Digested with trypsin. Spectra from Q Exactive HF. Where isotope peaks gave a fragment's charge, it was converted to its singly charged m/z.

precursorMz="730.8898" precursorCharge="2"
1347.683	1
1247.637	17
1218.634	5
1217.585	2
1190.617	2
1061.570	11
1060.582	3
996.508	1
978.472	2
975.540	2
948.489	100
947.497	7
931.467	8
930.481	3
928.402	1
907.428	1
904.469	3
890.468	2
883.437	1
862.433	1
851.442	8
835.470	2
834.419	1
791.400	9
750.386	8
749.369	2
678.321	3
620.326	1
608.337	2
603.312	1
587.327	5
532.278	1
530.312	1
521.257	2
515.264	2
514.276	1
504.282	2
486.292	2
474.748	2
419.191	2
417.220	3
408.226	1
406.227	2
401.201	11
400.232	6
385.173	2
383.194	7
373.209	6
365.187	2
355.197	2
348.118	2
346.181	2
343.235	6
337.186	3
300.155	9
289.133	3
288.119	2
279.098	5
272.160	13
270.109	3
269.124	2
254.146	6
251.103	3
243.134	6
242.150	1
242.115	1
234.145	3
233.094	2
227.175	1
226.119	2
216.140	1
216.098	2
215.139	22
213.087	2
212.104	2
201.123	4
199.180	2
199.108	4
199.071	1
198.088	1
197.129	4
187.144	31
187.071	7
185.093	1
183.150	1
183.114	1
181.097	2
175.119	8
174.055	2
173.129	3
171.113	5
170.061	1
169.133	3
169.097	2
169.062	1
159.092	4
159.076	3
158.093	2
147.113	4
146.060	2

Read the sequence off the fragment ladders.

The precursor appears at m/z 730.8898 with charge 2+; its neutral mass is 1459.765 Da.

The y series is read from the C-terminus and starts from water plus a proton (19.018):
y1 175.119: +156.101 = R
y3 400.232: +225.113 = a gap that fits P + Q (order open)
y4 515.264: +115.032 = D
y5 678.321: +163.057 = Y
y6 791.400: +113.079 = L/I
y7 890.468: +99.068 = V
y8 947.497: +57.029 = G
y9 1060.582: +113.085 = L/I
y11 1218.634: +158.052 = a gap that fits A + S, or G + T (order open)
y12 1347.683: +129.049 = E
The last y ion falls 113.09 short of MH+, which corresponds to L/I

b series, read from the N-terminus, beginning at a proton (1.007):
b2 243.134: +242.127 = a gap that fits E + L/I, or K + N (order open)
b3 300.155: +57.021 = G
b4 401.201: +101.046 = T

These singly charged ions give only part of the sequence: LEGTLGVLYD(225.113 Da)R. L stands for leucine or isoleucine, which have the same mass.

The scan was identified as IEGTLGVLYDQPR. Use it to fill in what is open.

- QP: calculated 225.111, observed 225.113
Peptide mass: 1459.767 Da (calculated).

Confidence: near certain
Labelled peaks: y1-NH3 (158.093), y1 (175.119), a2 (215.139), a2 M+1 (216.140), b2 (243.134), int(EGT-H2O) (270.109), a3 (272.160), int(EGT) (288.119), b3 (300.155), a4 (373.209), b4-H2O (383.194), y3 (400.232), b4 (401.201), y4 (515.264), y5 (678.321), y6 (791.400), y7 (890.468), y8-NH3 (930.481), y8 (947.497), y9 (1060.582), b10 (1061.570), y11 (1218.634), y12 (1347.683)